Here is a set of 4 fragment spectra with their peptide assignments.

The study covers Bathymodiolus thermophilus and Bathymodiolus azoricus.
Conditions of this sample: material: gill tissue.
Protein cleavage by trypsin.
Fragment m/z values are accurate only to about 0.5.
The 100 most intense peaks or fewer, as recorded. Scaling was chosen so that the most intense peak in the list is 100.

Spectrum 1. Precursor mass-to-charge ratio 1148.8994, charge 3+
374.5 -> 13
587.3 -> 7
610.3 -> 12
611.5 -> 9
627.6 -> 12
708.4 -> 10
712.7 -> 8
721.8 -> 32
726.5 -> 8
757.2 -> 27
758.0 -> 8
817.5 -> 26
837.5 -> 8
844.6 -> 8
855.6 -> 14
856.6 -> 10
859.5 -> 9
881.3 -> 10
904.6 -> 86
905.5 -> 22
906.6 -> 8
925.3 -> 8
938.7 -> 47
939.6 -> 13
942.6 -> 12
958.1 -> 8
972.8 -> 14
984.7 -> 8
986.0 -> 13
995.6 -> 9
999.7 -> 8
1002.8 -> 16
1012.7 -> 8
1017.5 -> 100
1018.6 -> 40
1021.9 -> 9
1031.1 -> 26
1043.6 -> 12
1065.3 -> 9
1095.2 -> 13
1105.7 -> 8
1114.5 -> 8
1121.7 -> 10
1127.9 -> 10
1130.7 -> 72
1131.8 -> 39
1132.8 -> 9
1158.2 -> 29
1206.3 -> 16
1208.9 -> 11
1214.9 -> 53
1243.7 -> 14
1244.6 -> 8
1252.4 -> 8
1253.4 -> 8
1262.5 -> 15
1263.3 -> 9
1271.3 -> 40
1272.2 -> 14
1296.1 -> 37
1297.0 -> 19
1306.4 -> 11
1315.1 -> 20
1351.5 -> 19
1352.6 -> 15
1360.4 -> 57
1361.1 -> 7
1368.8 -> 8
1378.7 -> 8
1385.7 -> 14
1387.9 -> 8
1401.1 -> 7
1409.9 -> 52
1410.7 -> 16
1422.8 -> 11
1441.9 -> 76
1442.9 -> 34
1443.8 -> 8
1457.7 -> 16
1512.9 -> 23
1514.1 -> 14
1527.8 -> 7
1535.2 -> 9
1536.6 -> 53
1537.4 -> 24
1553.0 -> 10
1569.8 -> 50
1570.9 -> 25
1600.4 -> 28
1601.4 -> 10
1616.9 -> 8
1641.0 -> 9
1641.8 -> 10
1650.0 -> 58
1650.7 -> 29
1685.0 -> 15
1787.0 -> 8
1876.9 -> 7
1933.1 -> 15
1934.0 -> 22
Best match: DLAGNGVVESSNNQAIDTM[+15.9949]APTLIISDDNVGAVK 0.99
Chemical formula: C143H238N40O56S
Precursor mass error: +1.1 ppm
Neutral mass: 3443.676 Da
Annotation: 374.5 (y4), 587.3 (y6), 817.5 (y8), 904.6 (y9), 1017.5 (y10), 1130.7 (y11), 1243.7 (y12), 1441.9 (y14), 721.8 (y14 2+), 1512.9 (y15), 757.2 (y15 2+), 881.3 (y17 2+), 938.7 (y18 2+), 1208.9 (y23 2+), 1252.4 (y24 2+), 1296.1 (y25 2+), 1360.4 (y26 2+), 1409.9 (y27 2+), 726.5 (b8), 855.6 (b9), 942.6 (b10), 1385.7 (b14), 1569.8 (b16), 1685.0 (b17), 1002.8 (b20 2+), 1158.2 (b23 2+), 1214.9 (b24 2+), 1271.3 (b25 2+), 1536.6 (b30 2+), 1650.0 (b33 2+), 610.3 (b7-NH3), 708.4 (b8-H2O), 837.5 (b9-H2O), 1368.8 (b14-NH3), 958.1 (b19-H2O 2+), 1641.0 (b33-H2O 2+), 905.5 (y9 13C), 1018.6 (y10 13C), 1131.8 (y11 13C), 1244.6 (y12 13C), 1442.9 (y14 13C), 1514.1 (y15 13C), 1570.9 (b16 13C)

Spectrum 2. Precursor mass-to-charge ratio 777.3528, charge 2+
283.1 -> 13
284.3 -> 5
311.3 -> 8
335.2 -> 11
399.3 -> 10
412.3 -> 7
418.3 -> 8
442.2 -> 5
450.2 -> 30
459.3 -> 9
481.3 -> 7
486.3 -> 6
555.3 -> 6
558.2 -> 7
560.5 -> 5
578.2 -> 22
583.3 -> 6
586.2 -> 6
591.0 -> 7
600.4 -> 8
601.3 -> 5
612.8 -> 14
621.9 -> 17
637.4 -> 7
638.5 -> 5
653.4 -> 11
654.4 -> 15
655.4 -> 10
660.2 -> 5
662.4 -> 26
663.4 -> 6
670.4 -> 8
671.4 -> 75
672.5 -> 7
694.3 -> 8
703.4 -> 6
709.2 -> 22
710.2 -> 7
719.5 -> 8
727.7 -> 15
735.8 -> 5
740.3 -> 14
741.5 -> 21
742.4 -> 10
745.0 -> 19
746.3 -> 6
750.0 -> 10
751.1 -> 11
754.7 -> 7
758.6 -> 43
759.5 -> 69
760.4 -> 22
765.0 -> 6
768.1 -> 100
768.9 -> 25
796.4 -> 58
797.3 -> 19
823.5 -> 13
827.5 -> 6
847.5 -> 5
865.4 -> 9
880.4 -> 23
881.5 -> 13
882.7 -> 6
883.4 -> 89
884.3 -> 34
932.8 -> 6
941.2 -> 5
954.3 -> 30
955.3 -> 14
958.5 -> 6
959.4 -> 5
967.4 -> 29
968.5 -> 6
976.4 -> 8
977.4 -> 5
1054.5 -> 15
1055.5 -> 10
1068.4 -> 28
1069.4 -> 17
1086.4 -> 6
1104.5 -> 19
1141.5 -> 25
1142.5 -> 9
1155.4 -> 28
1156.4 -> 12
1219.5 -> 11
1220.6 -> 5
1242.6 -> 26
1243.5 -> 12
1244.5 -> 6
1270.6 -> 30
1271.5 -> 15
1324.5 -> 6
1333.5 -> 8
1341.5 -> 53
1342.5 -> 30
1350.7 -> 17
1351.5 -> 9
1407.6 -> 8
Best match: VIADSNASSMQDMGK 0.99
Chemical formula: C61H104N18O25S2
Precursor mass error: +3.2 ppm
Neutral mass: 1552.691 Da
Annotation: 335.2 (y3), 450.2 (y4), 578.2 (y5), 709.2 (y6), 796.4 (y7), 883.4 (y8), 442.2 (y8 2+), 954.3 (y9), 1068.4 (y10), 1155.4 (y11), 1270.6 (y12), 1341.5 (y13), 399.3 (b4), 486.3 (b5), 600.4 (b6), 671.4 (b7), 976.4 (b10), 1104.5 (b11), 1219.5 (b12), 1350.7 (b13), 1407.6 (b14), 865.4 (y8-H2O), 1324.5 (y13-NH3), 583.3 (b6-NH3), 653.4 (b7-H2O), 654.4 (b7-NH3), 740.3 (b8-H2O), 827.5 (b9-H2O), 958.5 (b10-H2O), 1086.4 (b11-H2O), 1333.5 (b13-NH3), 768.1 (p-H2O 2+), 672.5 (b7 13C), 710.2 (y6 13C), 797.3 (y7 13C), 884.3 (y8 13C), 955.3 (y9 13C), 977.4 (b10 13C), 1069.4 (y10 13C), 1156.4 (y11 13C), 1220.6 (b12 13C), 1271.5 (y12 13C), 1342.5 (y13 13C), 1351.5 (b13 13C)

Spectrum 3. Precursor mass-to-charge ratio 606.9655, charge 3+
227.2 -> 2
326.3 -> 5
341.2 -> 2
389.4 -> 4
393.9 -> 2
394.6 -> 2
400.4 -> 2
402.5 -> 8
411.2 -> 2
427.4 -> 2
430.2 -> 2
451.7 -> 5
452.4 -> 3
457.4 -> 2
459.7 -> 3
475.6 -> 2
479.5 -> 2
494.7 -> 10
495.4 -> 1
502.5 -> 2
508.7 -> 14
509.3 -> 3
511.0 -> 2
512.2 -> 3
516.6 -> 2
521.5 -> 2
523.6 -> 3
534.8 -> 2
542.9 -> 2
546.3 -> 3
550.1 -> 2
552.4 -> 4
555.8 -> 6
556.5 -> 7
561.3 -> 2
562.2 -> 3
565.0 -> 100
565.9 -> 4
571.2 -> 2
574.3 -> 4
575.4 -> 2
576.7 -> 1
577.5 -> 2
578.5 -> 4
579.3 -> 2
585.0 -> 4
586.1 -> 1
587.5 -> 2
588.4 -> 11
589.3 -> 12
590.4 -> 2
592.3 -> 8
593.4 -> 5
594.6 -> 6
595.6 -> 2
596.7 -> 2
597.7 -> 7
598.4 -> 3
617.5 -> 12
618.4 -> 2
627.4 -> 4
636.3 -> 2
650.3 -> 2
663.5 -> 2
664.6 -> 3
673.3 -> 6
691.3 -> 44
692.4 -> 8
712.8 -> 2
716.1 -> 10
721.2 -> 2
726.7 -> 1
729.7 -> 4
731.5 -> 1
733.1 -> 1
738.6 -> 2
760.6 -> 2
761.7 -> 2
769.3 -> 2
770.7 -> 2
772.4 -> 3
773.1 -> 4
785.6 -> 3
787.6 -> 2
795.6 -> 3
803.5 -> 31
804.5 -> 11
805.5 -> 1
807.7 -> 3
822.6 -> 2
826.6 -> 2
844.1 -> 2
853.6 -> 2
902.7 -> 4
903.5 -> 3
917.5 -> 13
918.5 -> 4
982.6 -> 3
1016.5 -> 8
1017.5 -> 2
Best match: M[+15.9949]VESEVPEVWDILEK 0.99
Chemical formula: C81H127N17O28S
Precursor mass error: -0.6 ppm
Neutral mass: 1817.875 Da
Annotation: 389.4 (y3), 502.5 (y4), 617.5 (y5), 803.5 (y6), 565.0 (y9 2+), 592.3 (b5), 691.3 (b6), 917.5 (b8), 1016.5 (b9), 508.7 (b9 2+), 716.1 (b12 2+), 574.3 (b5-H2O), 618.4 (y5 13C), 692.4 (b6 13C), 804.5 (y6 13C), 918.5 (b8 13C), 1017.5 (b9 13C)

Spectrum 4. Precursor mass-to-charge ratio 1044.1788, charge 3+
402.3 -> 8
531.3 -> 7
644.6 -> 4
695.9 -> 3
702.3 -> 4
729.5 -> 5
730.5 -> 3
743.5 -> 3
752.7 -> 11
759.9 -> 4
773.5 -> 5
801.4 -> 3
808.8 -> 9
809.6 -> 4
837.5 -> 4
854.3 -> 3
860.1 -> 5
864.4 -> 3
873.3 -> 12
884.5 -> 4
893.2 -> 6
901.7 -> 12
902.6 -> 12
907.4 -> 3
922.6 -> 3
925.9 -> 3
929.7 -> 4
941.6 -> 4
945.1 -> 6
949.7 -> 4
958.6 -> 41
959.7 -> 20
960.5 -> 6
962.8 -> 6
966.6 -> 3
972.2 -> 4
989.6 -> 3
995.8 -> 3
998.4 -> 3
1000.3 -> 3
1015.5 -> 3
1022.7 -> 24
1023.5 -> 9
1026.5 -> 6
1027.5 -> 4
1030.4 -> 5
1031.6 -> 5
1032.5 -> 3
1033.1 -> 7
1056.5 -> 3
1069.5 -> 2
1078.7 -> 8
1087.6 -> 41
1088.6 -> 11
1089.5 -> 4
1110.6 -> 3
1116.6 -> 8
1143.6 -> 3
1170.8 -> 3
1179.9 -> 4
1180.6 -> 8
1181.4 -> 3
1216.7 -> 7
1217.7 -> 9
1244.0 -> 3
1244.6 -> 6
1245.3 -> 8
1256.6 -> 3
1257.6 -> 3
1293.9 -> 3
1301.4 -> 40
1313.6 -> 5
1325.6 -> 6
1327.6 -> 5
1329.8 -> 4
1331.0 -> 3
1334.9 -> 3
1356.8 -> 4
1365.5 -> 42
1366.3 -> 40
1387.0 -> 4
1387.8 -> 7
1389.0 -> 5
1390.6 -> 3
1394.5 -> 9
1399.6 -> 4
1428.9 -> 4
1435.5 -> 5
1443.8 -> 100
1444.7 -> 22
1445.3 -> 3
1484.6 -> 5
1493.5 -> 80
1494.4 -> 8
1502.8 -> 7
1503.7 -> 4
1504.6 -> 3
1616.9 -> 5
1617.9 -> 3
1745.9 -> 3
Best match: AVM[+15.9949]QEANSADREALLEGLEEGQEIEGVVK 0.99
Chemical formula: C130H216N36O51S
Precursor mass error: +0.3 ppm
Neutral mass: 3129.515 Da
Annotation: 402.3 (y4), 531.3 (y5), 644.6 (y6), 773.5 (y7), 958.6 (y9), 1087.6 (y10), 1216.7 (y11), 1329.8 (y12), 1502.8 (b14), 808.8 (b15 2+), 873.3 (b16 2+), 1022.7 (b19 2+), 1365.5 (b25 2+), 1015.5 (b10-H2O), 901.7 (y8 or b17 2+), 959.7 (y9 13C), 1088.6 (y10 13C), 1331.0 (y12 13C), 1503.7 (b14 13C)